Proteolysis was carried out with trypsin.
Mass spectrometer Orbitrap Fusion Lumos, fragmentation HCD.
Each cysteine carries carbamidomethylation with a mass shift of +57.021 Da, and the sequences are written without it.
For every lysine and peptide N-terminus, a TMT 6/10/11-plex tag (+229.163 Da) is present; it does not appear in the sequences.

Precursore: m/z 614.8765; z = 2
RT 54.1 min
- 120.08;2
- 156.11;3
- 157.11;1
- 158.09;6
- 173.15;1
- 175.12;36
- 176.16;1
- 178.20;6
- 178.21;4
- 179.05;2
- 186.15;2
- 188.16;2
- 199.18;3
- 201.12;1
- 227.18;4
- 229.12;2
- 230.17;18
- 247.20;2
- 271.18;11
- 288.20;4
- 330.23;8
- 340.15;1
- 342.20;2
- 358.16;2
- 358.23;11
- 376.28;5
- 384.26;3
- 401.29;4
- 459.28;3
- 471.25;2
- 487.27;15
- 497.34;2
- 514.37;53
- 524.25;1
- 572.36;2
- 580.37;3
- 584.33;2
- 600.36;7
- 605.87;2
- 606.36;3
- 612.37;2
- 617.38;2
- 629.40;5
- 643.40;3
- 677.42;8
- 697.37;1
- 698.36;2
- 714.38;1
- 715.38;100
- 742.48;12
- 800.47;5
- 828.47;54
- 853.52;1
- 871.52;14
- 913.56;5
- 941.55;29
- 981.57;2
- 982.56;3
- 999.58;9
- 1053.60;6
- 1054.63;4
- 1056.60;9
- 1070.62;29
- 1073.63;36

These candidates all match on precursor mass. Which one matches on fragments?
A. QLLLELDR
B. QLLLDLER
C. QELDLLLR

Option: C; peptide: QELDLLLR.

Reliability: 0.90
Next best: QELDLILR (confidence 0.10)
Ions assigned for the first candidate:
157.11  y1-18
158.09  y1-17
175.12  y1
199.18  int. LL-28
201.12  int. LD-28
227.18  int. LL
229.12  int. LD
230.17  cleaved tag
271.18  y2-17
288.20  y2
330.23  a1
340.15  int. ELD-18
342.20  int. LDL
358.16  int. ELD
358.23  b1
384.26  y3-17
401.29  y3
459.28  a2
471.25  int. ELDL
487.27  b2
497.34  y4-17
514.37  y4
572.36  a3
600.36  b3
605.87  prec-18^2
606.36  prec-17^2
612.37  y5-17
629.40  y5
697.37  b4-18
698.36  b4-17
715.38  b4
742.48  y6
800.47  a5
828.47  b5
853.52  y7-18
871.52  y7
913.56  a6
941.55  b6
1054.63  b7